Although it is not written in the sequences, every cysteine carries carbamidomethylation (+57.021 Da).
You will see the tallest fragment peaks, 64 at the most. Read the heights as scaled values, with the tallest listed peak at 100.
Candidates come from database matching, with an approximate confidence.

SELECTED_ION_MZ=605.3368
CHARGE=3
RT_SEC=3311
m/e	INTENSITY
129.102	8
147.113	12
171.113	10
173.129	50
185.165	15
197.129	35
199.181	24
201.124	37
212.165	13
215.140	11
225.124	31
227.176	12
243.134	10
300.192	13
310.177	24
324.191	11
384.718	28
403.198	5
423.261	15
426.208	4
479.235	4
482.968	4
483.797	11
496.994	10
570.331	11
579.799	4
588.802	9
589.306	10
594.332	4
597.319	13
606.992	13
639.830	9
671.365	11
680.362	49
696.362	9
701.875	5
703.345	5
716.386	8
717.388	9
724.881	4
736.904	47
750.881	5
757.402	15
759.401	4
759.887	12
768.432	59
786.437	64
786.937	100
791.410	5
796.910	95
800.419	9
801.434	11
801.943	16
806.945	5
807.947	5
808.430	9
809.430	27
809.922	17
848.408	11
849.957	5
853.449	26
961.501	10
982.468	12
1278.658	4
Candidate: [Acetyl]-TVVLGDLLIDDKDTVR
Reliability: high
Mods: acetylation on the N-terminus; Molecular formula: C79H136N20O28; Calculated mass: 1812.9833 Da; Explained intensity: 30%; From protein: 5'(3')-deoxyribonucleotidase, cytosolic type (NT5C, Q8TCD5); Location: 135-150; Taxon: Homo sapiens; Residues the ladder does not order: T1-V2, G5-D6, D10-R16
Peak annotations: {"848.408": "y7", "961.501": "y8", "594.332": "y10++", "680.362": "y12++", "736.904": "y13++", "786.437": "y14++", "243.134": "b2", "225.124": "b2-H2O", "324.191": "b3-H2O", "215.140": "a2", "786.937": "y14++ isotope"}

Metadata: Origin (species): Homo sapiens. The protease here was trypsin. Fragmentation: HCD.